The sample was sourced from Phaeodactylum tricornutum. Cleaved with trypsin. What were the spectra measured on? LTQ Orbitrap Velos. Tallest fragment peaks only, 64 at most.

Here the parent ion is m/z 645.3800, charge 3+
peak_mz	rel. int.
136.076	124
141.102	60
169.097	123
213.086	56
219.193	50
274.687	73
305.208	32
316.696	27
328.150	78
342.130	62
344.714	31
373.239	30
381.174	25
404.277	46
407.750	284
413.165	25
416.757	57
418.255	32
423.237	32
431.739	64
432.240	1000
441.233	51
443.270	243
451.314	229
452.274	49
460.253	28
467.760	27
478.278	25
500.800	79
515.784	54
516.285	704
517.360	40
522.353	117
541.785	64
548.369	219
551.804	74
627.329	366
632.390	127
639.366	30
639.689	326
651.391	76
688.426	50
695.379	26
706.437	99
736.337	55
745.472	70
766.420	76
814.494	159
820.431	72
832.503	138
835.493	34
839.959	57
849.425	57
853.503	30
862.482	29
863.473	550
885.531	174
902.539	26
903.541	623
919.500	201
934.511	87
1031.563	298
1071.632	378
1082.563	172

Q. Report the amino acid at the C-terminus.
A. Lysine (K)

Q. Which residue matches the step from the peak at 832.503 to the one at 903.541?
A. For a gap of 71.038, the match is alanine (A), with residue mass 71.037.

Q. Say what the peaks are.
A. 451.314 y1 +K[iTRAQ8plex], 522.353 y2 +A, 651.391 y3 +E, 766.420 y4 +D, 863.473 y5 +P, 432.240 y5^2, 934.511 y6 +A, 467.760 y6^2, 1031.563 y7 +P, 516.285 y7^2, 551.804 y8^2 +A, 404.277 b1 +[iTRAQ8plex]-V, 517.360 b2 +L, 632.390 b3 +D, 745.472 b4 +L, 832.503 b5 +S, 903.541 b6 +A, 1071.632 b8 +PA, 423.237 y5-H2O^2, 814.494 b5-H2O, 885.531 b6-H2O, 639.366 prec-H2O^3, 639.689 prec-NH3^3, 141.102 AP-CO internal, 169.097 AP internal, 213.086 PD internal, 342.130 PDE internal, 381.174 PAPD internal, 413.165 APDE internal

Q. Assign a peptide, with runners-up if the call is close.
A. {"[iTRAQ8plex]-VLDLSAPAPDEAK[iTRAQ8plex]": "fairly confident, 90%"}

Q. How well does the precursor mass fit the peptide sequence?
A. The calculated m/z equals 645.3733; accordingly, the error equals +10.3 ppm.

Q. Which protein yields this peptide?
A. Uncharacterized protein (PTTT1_LOCUS11125, A0A8J9S2C5), residues 331 to 343.

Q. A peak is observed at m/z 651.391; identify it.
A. m/z: 651.391 | Ion: y3 | Description: the last 3 residues (EAK), charge 1+